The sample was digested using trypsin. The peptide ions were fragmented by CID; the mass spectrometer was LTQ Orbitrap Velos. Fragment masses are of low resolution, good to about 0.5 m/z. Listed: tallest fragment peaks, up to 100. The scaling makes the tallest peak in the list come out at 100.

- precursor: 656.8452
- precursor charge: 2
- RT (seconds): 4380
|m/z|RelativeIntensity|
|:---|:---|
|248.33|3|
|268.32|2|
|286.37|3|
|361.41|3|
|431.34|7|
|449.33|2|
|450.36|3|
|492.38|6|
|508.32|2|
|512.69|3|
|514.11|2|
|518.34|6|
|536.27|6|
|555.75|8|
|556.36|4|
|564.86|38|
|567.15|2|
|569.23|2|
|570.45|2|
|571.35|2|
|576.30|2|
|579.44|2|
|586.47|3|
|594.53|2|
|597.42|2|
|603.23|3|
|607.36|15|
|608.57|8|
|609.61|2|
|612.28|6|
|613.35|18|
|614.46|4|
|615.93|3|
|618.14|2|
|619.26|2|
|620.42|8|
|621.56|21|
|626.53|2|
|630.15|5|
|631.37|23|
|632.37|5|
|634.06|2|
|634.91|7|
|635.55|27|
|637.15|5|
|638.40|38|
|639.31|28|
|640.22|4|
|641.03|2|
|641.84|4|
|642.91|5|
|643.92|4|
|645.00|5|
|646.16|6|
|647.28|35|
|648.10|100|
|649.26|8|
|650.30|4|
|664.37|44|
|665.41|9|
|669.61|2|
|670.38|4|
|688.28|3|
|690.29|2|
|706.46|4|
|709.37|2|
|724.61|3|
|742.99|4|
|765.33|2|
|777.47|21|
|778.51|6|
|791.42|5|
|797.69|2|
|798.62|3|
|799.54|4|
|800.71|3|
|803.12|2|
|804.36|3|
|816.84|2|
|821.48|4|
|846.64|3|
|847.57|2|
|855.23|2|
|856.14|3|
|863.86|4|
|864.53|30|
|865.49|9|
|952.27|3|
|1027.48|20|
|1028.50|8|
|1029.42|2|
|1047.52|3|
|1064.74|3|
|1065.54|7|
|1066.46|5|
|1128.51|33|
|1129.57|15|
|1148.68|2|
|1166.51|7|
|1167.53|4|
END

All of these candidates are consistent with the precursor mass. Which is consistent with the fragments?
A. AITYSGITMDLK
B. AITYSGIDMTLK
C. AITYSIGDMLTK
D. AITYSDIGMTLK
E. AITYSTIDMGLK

It's C: AITYSIGDMLTK. Count of matched b and y ions: 13 for A, 17 for B, 21 for C, 15 for D and 13 for E.

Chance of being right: 99%
Annotated peaks: y2 = 248.33, y3 = 361.41, b4-H2O = 431.34, b4 = 449.33, y4 = 492.38, b5-H2O = 518.34, b5 = 536.27, y10++ = 564.86, y5 = 607.36, y11++ = 621.56, b6-H2O = 631.37, b6-H2O iso1 = 632.37, prec-H2O++ = 648.10, y6 = 664.37, y6 iso1 = 665.41, b7 = 706.46, y7 = 777.47, y7 iso1 = 778.51, b8 = 821.48, y8 = 864.53, y8 iso1 = 865.49, y9 = 1027.48, y9 iso1 = 1028.50, b10-H2O = 1047.52, b10 = 1065.54, b10 iso1 = 1066.46, y10 = 1128.51, y10 iso1 = 1129.57, b11-H2O = 1148.68, b11 = 1166.51, b11 iso1 = 1167.53